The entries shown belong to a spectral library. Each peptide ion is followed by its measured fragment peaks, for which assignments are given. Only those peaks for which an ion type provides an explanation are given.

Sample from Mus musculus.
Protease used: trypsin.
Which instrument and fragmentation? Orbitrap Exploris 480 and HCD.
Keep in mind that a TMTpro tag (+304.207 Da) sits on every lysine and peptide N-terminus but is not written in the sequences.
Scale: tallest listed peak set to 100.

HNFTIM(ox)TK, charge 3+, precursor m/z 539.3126
120.082|27 imm(F)
221.642|20 b1++
278.664|100 b2++
305.216|16 intact tag
352.198|35 b3++
393.717|67 b4-H2O++
402.722|17 b4++
414.281|15 a1
442.276|60 b1
451.323|40 y1
528.326|6 a2
534.360|9 y2-H2O
552.371|54 y2
556.320|36 b2
635.409|56 y3-CH4SO
675.393|8 a3
699.407|26 y3
703.389|12 b3
748.494|16 y4-CH4SO
786.426|9 b4-H2O
804.437|10 b4
812.492|8 y4
849.541|7 y5-CH4SO
Probability: 99%

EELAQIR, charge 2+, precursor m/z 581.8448
158.093|17 y1-NH3
175.120|100 y1
271.178|20 y2-NH3
305.216|11 intact tag
434.259|14 b1
487.301|14 y4
563.302|45 b2
600.386|48 y5
676.387|47 b3
729.429|43 y6
747.425|46 b4
847.490|11 a5
875.484|38 b5
Probability: 85%
Could also be: EELAQLR [15%]

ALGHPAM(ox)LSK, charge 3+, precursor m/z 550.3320
141.103|16 internal-PA-CO
169.098|20 internal-PA
305.216|23 intact tag
316.134|19 internal-PAM(ox)
342.214|47 b4++
376.254|20 b1
426.259|23 b6++
451.323|40 y1
489.339|25 b2
499.778|8 b7++
538.355|60 y2
546.361|100 b3
651.440|40 y3
655.425|41 a4
683.420|53 b4
734.478|31 y4-CH4SO
805.515|16 y5-CH4SO
902.569|21 y6-CH4SO
Probability: 99%

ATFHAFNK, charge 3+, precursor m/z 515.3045
120.082|24 imm(F)
181.110|4 internal-HA-CO
209.105|8 internal-HA
285.136|2 internal-FH
305.216|13 intact tag
356.174|2 internal-FHA
376.254|12 b1
381.220|30 b4++
416.738|11 b5++
449.307|2 a2
451.323|14 y1
457.222|2 internal-TFHA
459.291|7 b2-H2O
460.770|3 y5++
477.302|35 b2
547.295|2 b7++
548.340|3 y2-NH3
565.367|24 y2
596.376|24 a3
606.361|16 b3-H2O
624.372|100 b3
712.436|25 y3
733.436|6 a4
761.431|6 b4
783.473|16 y4
832.469|3 b5
920.536|2 y5
Probability: 99%

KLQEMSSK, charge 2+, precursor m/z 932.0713
305.216|29 intact tag
451.323|47 y1
538.354|25 y2
619.878|15 b5++
625.388|45 y3
709.527|23 a1
737.520|100 b1
756.429|48 y4
822.614|18 a2
850.607|44 b2
885.471|38 y5
978.666|39 b3
1013.533|16 y6
1079.714|18 a4
1107.707|60 b4
1126.618|59 y7
1238.751|31 b5
Probability: 99%